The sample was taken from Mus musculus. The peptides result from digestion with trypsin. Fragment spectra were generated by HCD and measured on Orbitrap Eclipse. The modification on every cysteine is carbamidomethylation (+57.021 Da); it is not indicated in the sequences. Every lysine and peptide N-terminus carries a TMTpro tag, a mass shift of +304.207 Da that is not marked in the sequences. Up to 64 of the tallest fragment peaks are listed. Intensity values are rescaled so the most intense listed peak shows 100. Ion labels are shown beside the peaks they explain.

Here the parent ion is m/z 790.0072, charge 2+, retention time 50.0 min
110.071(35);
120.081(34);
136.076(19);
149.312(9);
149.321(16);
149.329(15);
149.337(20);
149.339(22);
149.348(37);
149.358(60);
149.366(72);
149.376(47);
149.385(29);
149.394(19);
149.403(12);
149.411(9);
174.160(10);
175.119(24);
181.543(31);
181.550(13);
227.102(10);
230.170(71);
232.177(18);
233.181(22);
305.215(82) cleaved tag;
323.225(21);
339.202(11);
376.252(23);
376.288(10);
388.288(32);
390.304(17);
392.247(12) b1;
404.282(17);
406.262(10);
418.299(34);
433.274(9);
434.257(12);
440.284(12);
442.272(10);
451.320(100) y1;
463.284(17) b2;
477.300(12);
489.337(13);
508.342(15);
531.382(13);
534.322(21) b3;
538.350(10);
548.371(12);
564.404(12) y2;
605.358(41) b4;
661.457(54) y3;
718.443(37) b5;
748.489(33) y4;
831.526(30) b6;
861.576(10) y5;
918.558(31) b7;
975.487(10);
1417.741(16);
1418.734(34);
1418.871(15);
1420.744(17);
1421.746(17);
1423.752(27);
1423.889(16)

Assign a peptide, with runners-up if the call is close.
SAAALLSPIK
Estimated confidence: 99%

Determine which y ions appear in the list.
y1, y2, y3, y4 and y5.

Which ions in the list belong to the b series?
b1, b2, b3, b4, b5, b6 and b7.

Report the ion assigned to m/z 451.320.
Peak at m/z 451.320, assigned y1: the last residue (K), charge 1+.

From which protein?
480-kDa ankyrinG (Ank3, W6PPR4), residues 1847 to 1856.